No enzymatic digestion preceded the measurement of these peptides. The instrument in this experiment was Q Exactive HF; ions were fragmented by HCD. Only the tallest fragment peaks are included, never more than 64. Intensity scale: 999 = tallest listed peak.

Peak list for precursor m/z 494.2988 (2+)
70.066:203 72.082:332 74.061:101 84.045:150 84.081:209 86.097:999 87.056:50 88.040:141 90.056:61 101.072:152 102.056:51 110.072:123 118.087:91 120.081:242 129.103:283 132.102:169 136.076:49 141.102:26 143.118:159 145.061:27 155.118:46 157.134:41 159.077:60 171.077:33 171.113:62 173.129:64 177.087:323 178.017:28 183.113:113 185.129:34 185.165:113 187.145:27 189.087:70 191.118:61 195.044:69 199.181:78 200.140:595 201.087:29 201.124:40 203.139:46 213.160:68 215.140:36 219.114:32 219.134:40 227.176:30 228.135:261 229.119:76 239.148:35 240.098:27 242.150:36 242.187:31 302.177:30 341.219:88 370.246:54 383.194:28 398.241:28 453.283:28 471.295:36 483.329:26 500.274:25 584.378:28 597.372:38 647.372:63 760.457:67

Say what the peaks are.
y1 at 90.056, y2 at 177.087, y6 at 647.372, y7 at 760.457, b2 at 228.135, b3 at 341.219, b5 at 597.372, y2-18 at 159.077, a1 at 87.056, a2 at 200.140, int IKQ at 370.246, int KQLT at 471.295, int LIKQ at 483.329, imm T at 74.061, imm Q-17 at 84.045, imm K-17 at 84.081, imm L/I at 86.097, imm Q at 101.072

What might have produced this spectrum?
#1 NLIKQLTSA (95%)

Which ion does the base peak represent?
Peak m/z 86.097 -> imm L/I: the immonium ion of leucine or isoleucine.

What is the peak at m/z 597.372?
You are looking at b5 at m/z 597.372, which corresponds to the first 5 residues (NLIKQ), charge 1+.